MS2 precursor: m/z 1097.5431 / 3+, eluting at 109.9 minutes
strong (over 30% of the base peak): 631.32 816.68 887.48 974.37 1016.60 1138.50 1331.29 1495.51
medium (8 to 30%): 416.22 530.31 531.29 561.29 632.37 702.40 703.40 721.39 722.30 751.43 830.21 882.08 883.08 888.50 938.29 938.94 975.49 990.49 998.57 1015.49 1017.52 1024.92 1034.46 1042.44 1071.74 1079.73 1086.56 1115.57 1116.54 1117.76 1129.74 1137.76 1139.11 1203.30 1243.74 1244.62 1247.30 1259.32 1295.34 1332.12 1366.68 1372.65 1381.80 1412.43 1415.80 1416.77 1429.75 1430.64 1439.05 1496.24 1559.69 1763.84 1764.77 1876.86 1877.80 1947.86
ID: [TMT6plex]-EAMC[Carbamidomethyl]PGVSGEDSSLLLATQVEGQATNLQR, probability 99%
Formula: C133[13C]4H229N38[15N]O50S2
Calculated monoisotopic mass: 3289.6121 Da
Precursor error: -1.4 ppm
Matched intensity: 45%
Bonds covered: 12 of 28
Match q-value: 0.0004
Taxon: Homo sapiens
Stretches of unproven order: E1-M3, P5-L15, A17-T18, G22-Q23, L27-R29
Peak identities: 416.22 y3 | 530.31 y4 | 531.29 y4 isotope | 561.29 b3 | 631.32 y5 | 632.37 y5 isotope | 702.40 y6 | 721.39 b4 | 816.68 b14-18(2+) | 882.08 b15(2+) | 887.48 y8 | 888.50 y8 isotope | 938.94 b16(2+) | 974.37 b7 or b17(2+) | 998.57 y9-18 | 1015.49 b18-18(2+) | 1016.60 y9 | 1017.52 y9 isotope | 1024.92 b18(2+) | 1079.73 b19-18(2+) | 1115.57 y10 | 1138.50 b20(2+) | 1243.74 y11 | 1295.34 b23(2+) | 1415.80 y13 | 1416.77 y13 isotope

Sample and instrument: The sample derives from Homo sapiens. Experimental condition: fraction: 17. The enzyme used for digestion was trypsin. Instrument: Orbitrap Fusion Lumos; fragmentation: CID. Fragment masses are of low resolution, good to about 0.5 m/z.